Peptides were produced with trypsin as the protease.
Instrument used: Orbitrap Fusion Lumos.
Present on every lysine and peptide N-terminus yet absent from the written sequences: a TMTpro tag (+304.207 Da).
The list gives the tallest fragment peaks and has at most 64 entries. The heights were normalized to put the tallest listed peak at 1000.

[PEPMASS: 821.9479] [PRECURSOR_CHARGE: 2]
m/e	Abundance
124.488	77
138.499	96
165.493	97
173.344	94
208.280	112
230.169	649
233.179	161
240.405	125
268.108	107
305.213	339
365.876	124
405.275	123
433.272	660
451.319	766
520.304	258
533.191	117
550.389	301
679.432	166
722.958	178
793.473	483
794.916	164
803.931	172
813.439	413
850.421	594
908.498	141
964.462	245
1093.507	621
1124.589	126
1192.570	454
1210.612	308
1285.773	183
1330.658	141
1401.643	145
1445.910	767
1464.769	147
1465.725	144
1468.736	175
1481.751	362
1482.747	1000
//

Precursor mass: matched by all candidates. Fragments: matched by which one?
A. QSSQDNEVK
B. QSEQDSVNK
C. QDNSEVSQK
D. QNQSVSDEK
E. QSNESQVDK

Option A: QSSQDNEVK. The number of matched b and y ions is 12 for A, 5 for B, 4 for C, 4 for D and 7 for E.

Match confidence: 0.99
Identified fragments: 451.319 (y1), 550.389 (y2), 679.432 (y3), 793.473 (y4), 908.498 (y5), 1210.612 (y8), 433.272 (b1), 520.304 (b2), 850.421 (b5), 964.462 (b6), 1093.507 (b7), 1192.570 (b8), 405.275 (a1), 813.439 (precursor-NH3++), 305.213 (tag ion)